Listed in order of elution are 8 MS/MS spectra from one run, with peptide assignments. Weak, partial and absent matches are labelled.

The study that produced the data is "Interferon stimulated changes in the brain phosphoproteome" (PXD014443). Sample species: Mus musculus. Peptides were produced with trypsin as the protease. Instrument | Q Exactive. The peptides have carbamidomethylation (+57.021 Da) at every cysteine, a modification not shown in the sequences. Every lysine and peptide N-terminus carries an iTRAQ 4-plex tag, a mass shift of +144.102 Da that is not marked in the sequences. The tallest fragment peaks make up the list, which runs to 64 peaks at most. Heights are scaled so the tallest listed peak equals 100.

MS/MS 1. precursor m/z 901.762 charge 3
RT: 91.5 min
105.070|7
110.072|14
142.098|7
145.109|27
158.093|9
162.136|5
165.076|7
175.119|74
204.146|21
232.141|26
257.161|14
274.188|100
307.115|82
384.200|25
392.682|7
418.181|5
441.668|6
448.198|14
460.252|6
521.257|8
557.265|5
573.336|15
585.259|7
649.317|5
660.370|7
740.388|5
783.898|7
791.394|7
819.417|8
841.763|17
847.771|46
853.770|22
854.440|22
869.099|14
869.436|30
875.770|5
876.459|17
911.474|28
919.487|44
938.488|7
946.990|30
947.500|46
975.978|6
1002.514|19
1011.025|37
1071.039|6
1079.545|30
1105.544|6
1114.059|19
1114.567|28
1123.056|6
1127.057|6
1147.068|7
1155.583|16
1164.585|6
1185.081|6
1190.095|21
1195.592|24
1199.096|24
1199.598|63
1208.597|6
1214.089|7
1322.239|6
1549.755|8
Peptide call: SM(+15.99)S(+79.97)HQAAIASQRFEGTTSLGEVR - fairly confident; else S(+79.97)M(+15.99)SHQAAIASQRFEGTTSLGEVR - doubtful
Modifications: oxidation on M2 and phosphorylation on S3
Backbone bonds with an ion: 15 of 22
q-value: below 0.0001
Matched peaks, assuming the first:
| m/z | ion |
|---|---|
| 175.119 | y1 |
| 274.188 | y2 |
| 460.252 | y4 |
| 573.336 | y5 |
| 660.370 | y6 |
| 919.487 | y9 |
| 1195.592 | y11 |
| 740.388 | y13^2+ |
| 783.898 | y14^2+ |
| 819.417 | y15^2+ |
| 911.474 | y17^2+ |
| 946.990 | y18^2+ |
| 1011.025 | y19^2+ |
| 1079.545 | y20^2+ |
| 232.141 | b1 |
| 441.668 | b6^2+ |
| 158.093 | y1-NH3 |
| 257.161 | y2-NH3 |
| 1549.755 | y14-NH3 |
| 938.488 | y18-NH3^2+ |
| 1002.514 | y19-NH3^2+ |
| 1071.039 | y20-NH3^2+ |
| 1114.059 | y21-H3PO4^2+ |
| 448.198 | b3-H3PO4 |
| 585.259 | b4-H3PO4 |
| 392.682 | b6-H3PO4^2+ |
| 204.146 | a1 |
| 869.099 | parent-H3PO4^3+ |
| 110.072 | H immonium |
| 145.109 | whole tag |
| 869.436 | parent-H3PO4^3+ iso1 |
| 947.500 | y18^2+ iso1 |
| 1114.567 | y21-H3PO4^2+ iso1 |

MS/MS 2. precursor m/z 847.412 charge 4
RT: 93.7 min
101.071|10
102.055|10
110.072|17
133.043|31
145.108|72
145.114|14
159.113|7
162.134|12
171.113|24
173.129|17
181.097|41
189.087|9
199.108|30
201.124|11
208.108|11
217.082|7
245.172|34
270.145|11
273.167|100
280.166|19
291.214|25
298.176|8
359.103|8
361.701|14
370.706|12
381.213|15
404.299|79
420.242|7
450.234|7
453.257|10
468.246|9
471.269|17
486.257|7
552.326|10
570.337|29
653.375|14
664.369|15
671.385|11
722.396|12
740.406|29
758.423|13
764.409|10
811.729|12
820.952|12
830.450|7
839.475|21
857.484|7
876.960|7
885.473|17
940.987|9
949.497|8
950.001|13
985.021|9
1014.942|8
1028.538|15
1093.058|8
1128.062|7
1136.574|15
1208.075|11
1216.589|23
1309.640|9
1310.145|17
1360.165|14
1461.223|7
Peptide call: QPTVTSVCSESAQELAEGQRRGS(+79.97)QGDIK - confident
Modifications: phosphorylation on S23
Backbone bonds with an ion: 8 of 27
Matched peaks:
| m/z | ion |
|---|---|
| 291.214 | y1 |
| 404.299 | y2 |
| 273.167 | b1 |
| 471.269 | b3 |
| 570.337 | b4 |
| 671.385 | b5 |
| 758.423 | b6 |
| 857.484 | b7 |
| 280.166 | y4-NH3^2+ |
| 830.450 | y7-H3PO4 |
| 664.369 | y11-H3PO4^2+ |
| 764.409 | y13-H3PO4^2+ |
| 820.952 | y14-H3PO4^2+ |
| 885.473 | y15-H3PO4^2+ |
| 949.497 | y16-H3PO4^2+ |
| 985.021 | y17-H3PO4^2+ |
| 1028.538 | y18-H3PO4^2+ |
| 1093.058 | y19-H3PO4^2+ |
| 1136.574 | y20-H3PO4^2+ |
| 1216.589 | y21-H3PO4^2+ |
| 1309.640 | y23-H3PO4^2+ |
| 1360.165 | y24-H3PO4^2+ |
| 453.257 | b3-H2O |
| 552.326 | b4-H2O |
| 653.375 | b5-H2O |
| 740.406 | b6-H2O |
| 839.475 | b7-H2O |
| 245.172 | a1 |
| 171.113 | int(PT-CO) |
| 173.129 | int(TV-CO) |
| 181.097 | int(PT-H2O) |
| 189.087 | int(TS) |
| 199.108 | int(PT) |
| 201.124 | int(TV) |
| 217.082 | int(SE) |
| 298.176 | int(PTV) |
| 486.257 | int(PTVTS) |
| 101.071 | Q immonium |
| 102.055 | E immonium |
| 133.043 | C(cam) immonium |
| 145.108 | whole tag |
| 950.001 | y16-H3PO4^2+ iso1 |
| 1310.145 | y23-H3PO4^2+ iso1 |

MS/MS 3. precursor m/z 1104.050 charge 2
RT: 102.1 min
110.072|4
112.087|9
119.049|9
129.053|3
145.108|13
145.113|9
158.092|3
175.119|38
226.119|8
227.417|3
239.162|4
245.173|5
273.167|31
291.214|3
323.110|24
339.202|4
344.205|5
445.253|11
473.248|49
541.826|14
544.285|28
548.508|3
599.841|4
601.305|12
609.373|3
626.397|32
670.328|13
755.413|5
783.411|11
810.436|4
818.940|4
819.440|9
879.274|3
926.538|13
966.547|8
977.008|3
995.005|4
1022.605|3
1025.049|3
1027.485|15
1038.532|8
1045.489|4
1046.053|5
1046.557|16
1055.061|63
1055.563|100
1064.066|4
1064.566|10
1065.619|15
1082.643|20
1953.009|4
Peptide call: QAEAGS(+79.97)LEDVGSGRPQLLR - confident
Modifications: phosphorylation on S6
Backbone bonds with an ion: 8 of 18
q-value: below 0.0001
Matched peaks:
| m/z | ion |
|---|---|
| 175.119 | y1 |
| 626.397 | y5 |
| 1082.643 | y10 |
| 541.826 | y10^2+ |
| 273.167 | b1 |
| 344.205 | b2 |
| 473.248 | b3 |
| 544.285 | b4 |
| 601.305 | b5 |
| 158.092 | y1-NH3 |
| 609.373 | y5-NH3 |
| 966.547 | y9-NH3 |
| 1065.619 | y10-NH3 |
| 818.940 | y16-H3PO4^2+ |
| 670.328 | b6-H3PO4 |
| 783.411 | b7-H3PO4 |
| 1027.485 | b9-H3PO4 |
| 245.173 | a1 |
| 445.253 | a3 |
| 1055.061 | parent-H3PO4^2+ |
| 226.119 | int(PQ) |
| 339.202 | int(PQL) |
| 112.087 | R-NH3 immonium |
| 145.108 | whole tag |
| 1055.563 | parent-H3PO4^2+ iso1 |

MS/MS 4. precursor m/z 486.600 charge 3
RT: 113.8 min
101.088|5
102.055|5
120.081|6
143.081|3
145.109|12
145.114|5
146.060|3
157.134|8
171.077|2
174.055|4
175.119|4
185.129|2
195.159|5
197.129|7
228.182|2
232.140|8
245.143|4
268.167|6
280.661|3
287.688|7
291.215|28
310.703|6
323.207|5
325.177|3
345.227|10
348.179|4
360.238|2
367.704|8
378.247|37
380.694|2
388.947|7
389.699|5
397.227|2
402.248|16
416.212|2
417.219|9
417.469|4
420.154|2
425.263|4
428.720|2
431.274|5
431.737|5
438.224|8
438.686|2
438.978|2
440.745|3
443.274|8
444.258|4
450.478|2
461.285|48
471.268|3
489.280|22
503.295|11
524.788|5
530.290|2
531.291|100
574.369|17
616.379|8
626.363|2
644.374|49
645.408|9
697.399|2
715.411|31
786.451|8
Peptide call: SLGEIAALT(+79.97)SK - confident
Modifications: phosphorylation on T9
Backbone bonds with an ion: 9 of 10
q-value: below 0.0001
Matched peaks:
| m/z | ion |
|---|---|
| 291.215 | y1 |
| 378.247 | y2 |
| 232.140 | b1 |
| 345.227 | b2 |
| 402.248 | b3 |
| 531.291 | b4 |
| 644.374 | b5 |
| 715.411 | b6 |
| 786.451 | b7 |
| 360.238 | y2-H2O |
| 461.285 | y3-H3PO4 |
| 574.369 | y4-H3PO4 |
| 287.688 | y4-H3PO4^2+ |
| 645.408 | y5-H3PO4 |
| 323.207 | y5-H3PO4^2+ |
| 626.363 | b5-H2O |
| 697.399 | b6-H2O |
| 503.295 | a4 |
| 616.379 | a5 |
| 143.081 | int(AA) |
| 157.134 | int(IA-CO) |
| 185.129 | int(IA) |
| 102.055 | E immonium |
| 145.109 | whole tag |

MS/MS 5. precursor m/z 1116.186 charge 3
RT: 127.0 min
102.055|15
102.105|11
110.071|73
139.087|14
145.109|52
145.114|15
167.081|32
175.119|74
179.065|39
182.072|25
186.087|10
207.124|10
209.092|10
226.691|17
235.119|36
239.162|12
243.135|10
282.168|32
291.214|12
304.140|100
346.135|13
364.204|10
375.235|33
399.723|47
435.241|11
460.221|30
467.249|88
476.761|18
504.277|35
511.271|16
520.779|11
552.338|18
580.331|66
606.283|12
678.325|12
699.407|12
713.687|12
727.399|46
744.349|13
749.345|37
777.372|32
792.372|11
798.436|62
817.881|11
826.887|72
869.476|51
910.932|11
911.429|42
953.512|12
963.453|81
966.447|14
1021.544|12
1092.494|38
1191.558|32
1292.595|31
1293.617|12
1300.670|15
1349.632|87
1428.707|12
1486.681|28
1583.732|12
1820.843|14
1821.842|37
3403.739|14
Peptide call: HGQLFAATSLEEPAS(+79.97)PHGTVEWGSEEVTR - fairly confident; else HGQLFAAT(+79.97)SLEEPASPHGTVEWGSEEVTR - doubtful
Modifications: phosphorylation on S15
Backbone bonds with an ion: 18 of 28
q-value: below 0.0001
Matched peaks, assuming the first:
| m/z | ion |
|---|---|
| 175.119 | y1 |
| 375.235 | y3 |
| 504.277 | y4 |
| 777.372 | y7 |
| 963.453 | y8 |
| 1092.494 | y9 |
| 1191.558 | y10 |
| 1292.595 | y11 |
| 1349.632 | y12 |
| 1486.681 | y13 |
| 1583.732 | y14 |
| 792.372 | y14^2+ |
| 282.168 | b1 |
| 467.249 | b3 |
| 580.331 | b4 |
| 727.399 | b5 |
| 364.204 | b5^2+ |
| 798.436 | b6 |
| 399.723 | b6^2+ |
| 869.476 | b7 |
| 435.241 | b7^2+ |
| 1428.707 | b12 |
| 826.887 | y15-H3PO4^2+ |
| 1820.843 | y17-H3PO4 |
| 910.932 | y17-H3PO4^2+ |
| 476.761 | b8-H2O^2+ |
| 552.338 | a4 |
| 699.407 | a5 |
| 186.087 | int(GQ) |
| 207.124 | int(PH-CO) |
| 235.119 | int(PH) |
| 243.135 | int(LE) |
| 102.055 | E immonium |
| 110.071 | H immonium |
| 145.109 | whole tag |

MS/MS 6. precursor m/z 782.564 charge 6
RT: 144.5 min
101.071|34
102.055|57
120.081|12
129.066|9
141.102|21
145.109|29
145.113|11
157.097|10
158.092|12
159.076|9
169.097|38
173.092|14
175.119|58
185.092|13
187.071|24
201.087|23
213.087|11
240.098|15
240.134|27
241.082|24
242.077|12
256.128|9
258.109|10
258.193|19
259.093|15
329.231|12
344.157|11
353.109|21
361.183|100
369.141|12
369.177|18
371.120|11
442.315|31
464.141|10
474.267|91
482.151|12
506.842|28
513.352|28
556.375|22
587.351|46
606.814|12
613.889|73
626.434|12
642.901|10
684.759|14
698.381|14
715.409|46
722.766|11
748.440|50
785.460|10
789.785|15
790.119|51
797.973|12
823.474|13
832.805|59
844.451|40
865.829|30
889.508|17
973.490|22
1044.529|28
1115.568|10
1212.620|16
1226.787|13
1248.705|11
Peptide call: IALALNKVDGPDVALKDSDQVAQSDGEES(+79.97)PAAEEQLLGER - fairly confident; else IALALNKVDGPDVALKDSDQVAQS(+79.97)DGEESPAAEEQLLGER - doubtful
Modifications: phosphorylation on S29
Backbone bonds with an ion: 25 of 39
Matched peaks, assuming the first:
| m/z | ion |
|---|---|
| 175.119 | y1 |
| 361.183 | y3 |
| 474.267 | y4 |
| 587.351 | y5 |
| 715.409 | y6 |
| 844.451 | y7 |
| 973.490 | y8 |
| 1044.529 | y9 |
| 1115.568 | y10 |
| 1212.620 | y11 |
| 606.814 | y11^2+ |
| 258.193 | b1 |
| 329.231 | b2 |
| 442.315 | b3 |
| 513.352 | b4 |
| 626.434 | b5 |
| 506.842 | b7^2+ |
| 556.375 | b8^2+ |
| 613.889 | b9^2+ |
| 748.440 | b12^2+ |
| 797.973 | b13^2+ |
| 722.766 | b17^3+ |
| 790.119 | b19^3+ |
| 1248.705 | b20^2+ |
| 832.805 | b20^3+ |
| 865.829 | b21^3+ |
| 889.508 | b22^3+ |
| 158.092 | y1-NH3 |
| 344.157 | y3-NH3 |
| 698.381 | y6-NH3 |
| 141.102 | int(PA-CO) |
| 159.076 | int(GE-CO) |
| 169.097 | int(PA) |
| 173.092 | int(AE-CO) |
| 185.092 | int(PD-CO) |
| 187.071 | int(GE) |
| 201.087 | int(AE) |
| 213.087 | int(PD) |
| 240.098 | int(EQ-H2O) |
| 240.134 | int(PAA) |
| 241.082 | int(EE-H2O) |
| 258.109 | int(EQ) |
| 259.093 | int(EE) |
| 369.177 | int(VDGP) |
| 101.071 | Q immonium |
| 102.055 | E immonium |
| 145.109 | whole tag |

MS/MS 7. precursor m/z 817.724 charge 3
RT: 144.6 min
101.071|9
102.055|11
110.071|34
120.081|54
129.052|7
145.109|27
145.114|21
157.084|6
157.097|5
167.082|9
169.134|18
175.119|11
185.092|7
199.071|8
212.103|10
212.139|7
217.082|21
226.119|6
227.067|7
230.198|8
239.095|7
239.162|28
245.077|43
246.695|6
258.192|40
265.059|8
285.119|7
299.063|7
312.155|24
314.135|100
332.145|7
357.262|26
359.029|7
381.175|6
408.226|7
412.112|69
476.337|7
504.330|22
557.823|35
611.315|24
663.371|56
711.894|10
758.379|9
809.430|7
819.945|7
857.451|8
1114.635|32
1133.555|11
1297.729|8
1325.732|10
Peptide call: LVFPERIDPNPVDSQSTPS(+79.97)E - leaning; else LVFPERIDPNPVDSQST(+79.97)PSE - doubtful
Matched peaks, assuming the first:
| m/z | ion |
|---|---|
| 412.112 | y3 |
| 258.192 | b1 |
| 357.262 | b2 |
| 504.330 | b3 |
| 1114.635 | b8 |
| 557.823 | b8^2+ |
| 1325.732 | b10 |
| 663.371 | b10^2+ |
| 711.894 | b11^2+ |
| 217.082 | y2-H3PO4 |
| 314.135 | y3-H3PO4 |
| 230.198 | a1 |
| 476.337 | a3 |
| 212.103 | int(PN) |
| 265.059 | int(PS(+79.97)) |
| 312.155 | int(PVD) |
| 408.226 | int(PNPV) |
| 611.315 | int(PERID) |
| 101.071 | Q immonium |
| 102.055 | E immonium |
| 120.081 | F immonium |
| 145.109 | whole tag |

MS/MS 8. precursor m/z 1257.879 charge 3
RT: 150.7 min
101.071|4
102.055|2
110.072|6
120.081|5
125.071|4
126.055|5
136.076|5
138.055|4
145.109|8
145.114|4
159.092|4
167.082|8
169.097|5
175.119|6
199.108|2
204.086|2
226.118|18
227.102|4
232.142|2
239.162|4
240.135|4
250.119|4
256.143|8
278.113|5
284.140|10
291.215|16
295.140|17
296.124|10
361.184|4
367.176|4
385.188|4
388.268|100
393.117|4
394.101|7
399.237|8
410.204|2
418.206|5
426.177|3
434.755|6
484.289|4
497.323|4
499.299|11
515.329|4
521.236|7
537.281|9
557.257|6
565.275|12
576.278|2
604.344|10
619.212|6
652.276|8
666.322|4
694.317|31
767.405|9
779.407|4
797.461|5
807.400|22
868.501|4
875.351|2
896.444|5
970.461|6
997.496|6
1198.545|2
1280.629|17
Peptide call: SEGFELYNNSAQNGSPES(+79.97)PQMPWTEYSEPK - tentative; else SEGFELYNNSAQNGS(+79.97)PESPQMPWTEYSEPK - tentative; else SEGFELYNNS(+79.97)AQNGSPESPQMPWTEYSEPK - doubtful
Matched peaks, assuming the first:
| m/z | ion |
|---|---|
| 291.215 | y1 |
| 388.268 | y2 |
| 604.344 | y4 |
| 767.405 | y5 |
| 896.444 | y6 |
| 997.496 | y7 |
| 1280.629 | y9 |
| 232.142 | b1 |
| 361.184 | b2 |
| 418.206 | b3 |
| 565.275 | b4 |
| 694.317 | b5 |
| 807.400 | b6 |
| 970.461 | b7 |
| 1198.545 | b9 |
| 499.299 | y3-H2O |
| 537.281 | a4 |
| 666.322 | a5 |
| 779.407 | a6 |
| 199.108 | int(PE-CO) |
| 226.118 | int(PQ) |
| 227.102 | int(PE) |
| 250.119 | int(YN-CO) |
| 256.143 | int(PW-CO) |
| 278.113 | int(YN) |
| 284.140 | int(PW) |
| 367.176 | int(PWT-H2O) |
| 385.188 | int(PWT) |
| 393.117 | int(S(+79.97)PQ) |
| 394.101 | int(PES(+79.97)) |
| 619.212 | int(PES(+79.97)PQ) |
| 101.071 | Q immonium |
| 102.055 | E immonium |
| 120.081 | F immonium |
| 136.076 | Y immonium |
| 159.092 | W immonium |
| 145.109 | whole tag |